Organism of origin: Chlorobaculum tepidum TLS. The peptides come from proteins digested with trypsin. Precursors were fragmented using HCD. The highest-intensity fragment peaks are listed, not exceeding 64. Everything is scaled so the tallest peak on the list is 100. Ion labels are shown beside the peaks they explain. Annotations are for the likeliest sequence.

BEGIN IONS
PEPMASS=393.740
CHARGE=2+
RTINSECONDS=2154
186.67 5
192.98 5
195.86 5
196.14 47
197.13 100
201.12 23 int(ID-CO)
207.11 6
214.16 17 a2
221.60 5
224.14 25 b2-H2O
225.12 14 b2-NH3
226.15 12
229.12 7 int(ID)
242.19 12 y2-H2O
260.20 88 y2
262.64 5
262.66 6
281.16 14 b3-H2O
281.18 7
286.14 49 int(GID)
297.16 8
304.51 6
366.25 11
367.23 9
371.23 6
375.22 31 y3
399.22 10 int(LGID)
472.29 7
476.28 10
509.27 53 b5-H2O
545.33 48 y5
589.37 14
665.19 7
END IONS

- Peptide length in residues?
  The peptide is 7 residues long.

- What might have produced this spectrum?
  QLGIDIK (90%)

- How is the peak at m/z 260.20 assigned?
  The ion y2 accounts for m/z 260.20: the last 2 residues (IK), charge 1+.

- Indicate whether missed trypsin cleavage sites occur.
  Count: 0.

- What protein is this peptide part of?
  Polyprenyl synthetase (CT1206, Q8KD49), residues 226 to 232.